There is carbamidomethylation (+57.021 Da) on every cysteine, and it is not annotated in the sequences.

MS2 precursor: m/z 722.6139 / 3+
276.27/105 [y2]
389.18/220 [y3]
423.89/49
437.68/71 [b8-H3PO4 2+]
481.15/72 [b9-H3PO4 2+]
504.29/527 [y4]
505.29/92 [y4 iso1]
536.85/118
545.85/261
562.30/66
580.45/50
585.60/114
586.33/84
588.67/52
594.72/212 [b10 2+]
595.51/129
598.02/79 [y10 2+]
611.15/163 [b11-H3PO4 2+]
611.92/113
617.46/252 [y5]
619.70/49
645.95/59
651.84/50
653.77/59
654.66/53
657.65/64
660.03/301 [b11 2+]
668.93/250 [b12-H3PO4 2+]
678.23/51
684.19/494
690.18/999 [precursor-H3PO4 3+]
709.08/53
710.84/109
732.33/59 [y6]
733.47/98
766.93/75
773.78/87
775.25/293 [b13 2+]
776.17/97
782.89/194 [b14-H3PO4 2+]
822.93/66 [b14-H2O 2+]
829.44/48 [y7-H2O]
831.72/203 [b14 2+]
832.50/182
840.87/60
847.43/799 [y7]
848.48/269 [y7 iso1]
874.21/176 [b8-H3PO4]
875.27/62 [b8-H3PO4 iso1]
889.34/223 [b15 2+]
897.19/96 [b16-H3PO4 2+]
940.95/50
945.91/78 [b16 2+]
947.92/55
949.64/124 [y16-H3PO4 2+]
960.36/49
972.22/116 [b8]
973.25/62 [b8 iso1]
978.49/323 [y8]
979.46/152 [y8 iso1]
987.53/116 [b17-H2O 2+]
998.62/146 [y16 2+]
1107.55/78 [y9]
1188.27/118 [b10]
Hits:
1. AVGS[Phospho]HCS[Phospho]LSEMDDLDLTR 0.75
2. AVGS[Phospho]HCSLS[Phospho]EMDDLDLTR 0.10
3. AVGSHCS[Phospho]LS[Phospho]EMDDLDLTR 0.10
Too few site-determining ions to place the modification firmly.

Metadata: The material is from Arabidopsis thaliana. The proteins had been digested by trypsin. The experiment used LTQ Orbitrap as its mass spectrometer. MS2 resolution: low (0.5 m/z tolerance).